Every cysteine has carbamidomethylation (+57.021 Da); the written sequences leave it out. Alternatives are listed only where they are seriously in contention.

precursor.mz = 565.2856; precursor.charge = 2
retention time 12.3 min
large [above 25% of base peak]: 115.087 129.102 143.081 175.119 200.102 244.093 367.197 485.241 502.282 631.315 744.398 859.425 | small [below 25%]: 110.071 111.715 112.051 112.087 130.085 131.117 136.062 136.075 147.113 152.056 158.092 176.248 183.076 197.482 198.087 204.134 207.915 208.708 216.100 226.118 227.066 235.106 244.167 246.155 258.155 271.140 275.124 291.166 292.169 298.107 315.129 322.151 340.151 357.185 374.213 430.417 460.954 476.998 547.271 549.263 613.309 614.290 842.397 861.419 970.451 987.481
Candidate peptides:
* AAQDLEQQAR [confident]
Mods: none; Molecular formula: C45H76N16O18; Calculated mass: 1128.5523 Da; Mass error: +3.8 ppm; Neutral mass: 1128.557 Da
Peak assignments: 859.425 [y7], 631.315 [y5], 744.398 [y6], 175.119 [y1], 485.241 [y4-NH3], 115.087 [a2], 143.081 [b2], 200.102 [int(AQ)], 244.093 [int(QD)], 970.451 [y8-NH3], 987.481 [y8], 374.213 [y3], 246.155 [y2], 614.290 [y5-NH3], 315.129 [int(AQD)], 158.092 [y1-NH3], 357.185 [y3-NH3], 842.397 [y7-NH3], 613.309 [y5-H2O], 112.087 [immonium R-NH3], 271.140 [b3]

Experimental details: Protein cleavage by trypsin. Instrument: Q Exactive (fragmentation by HCD).